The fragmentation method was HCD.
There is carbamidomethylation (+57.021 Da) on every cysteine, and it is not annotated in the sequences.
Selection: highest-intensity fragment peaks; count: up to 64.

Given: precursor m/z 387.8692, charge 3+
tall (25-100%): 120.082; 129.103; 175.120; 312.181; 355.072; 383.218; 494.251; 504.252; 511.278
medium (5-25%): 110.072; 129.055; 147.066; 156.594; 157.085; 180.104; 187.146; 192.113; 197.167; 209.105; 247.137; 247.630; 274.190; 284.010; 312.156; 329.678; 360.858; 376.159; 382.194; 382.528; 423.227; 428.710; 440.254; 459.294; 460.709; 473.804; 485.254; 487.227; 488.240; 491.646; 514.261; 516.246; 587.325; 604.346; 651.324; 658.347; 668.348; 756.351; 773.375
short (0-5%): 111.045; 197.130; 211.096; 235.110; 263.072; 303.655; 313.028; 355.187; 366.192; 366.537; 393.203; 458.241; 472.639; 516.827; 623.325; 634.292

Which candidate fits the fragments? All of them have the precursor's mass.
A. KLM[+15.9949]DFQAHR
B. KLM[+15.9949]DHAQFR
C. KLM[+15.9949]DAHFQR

A, sequence KLM[+15.9949]DFQAHR.

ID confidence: almost certain, 99%
Annotation:
| m/z | ion |
|---|---|
| 110.072 | H immonium |
| 120.082 | F immonium |
| 156.594 | y2^2+ |
| 175.120 | y1 |
| 192.113 | y3^2+ |
| 209.105 | AH internal |
| 247.630 | y4-NH3^2+ |
| 263.072 | M[+15.9949]D internal |
| 312.181 | y2 |
| 329.678 | y5^2+ |
| 366.192 | y3-NH3 |
| 366.537 | precursor-CH4SO^3+ |
| 376.159 | LM[+15.9949]D internal |
| 382.194 | precursor-NH3^3+ |
| 382.528 | precursor-NH3^3+ isotope |
| 383.218 | y3 |
| 428.710 | y7-CH4SO^2+ |
| 440.254 | b4-CH4SO |
| 460.709 | y7^2+ |
| 487.227 | b4-NH3 |
| 494.251 | y4-NH3 |
| 504.252 | b4 |
| 511.278 | y4 |
| 587.325 | b5-CH4SO |
| 623.325 | a5 |
| 634.292 | b5-NH3 |
| 651.324 | b5 |
| 658.347 | y5 |
| 756.351 | y6-NH3 |
| 773.375 | y6 |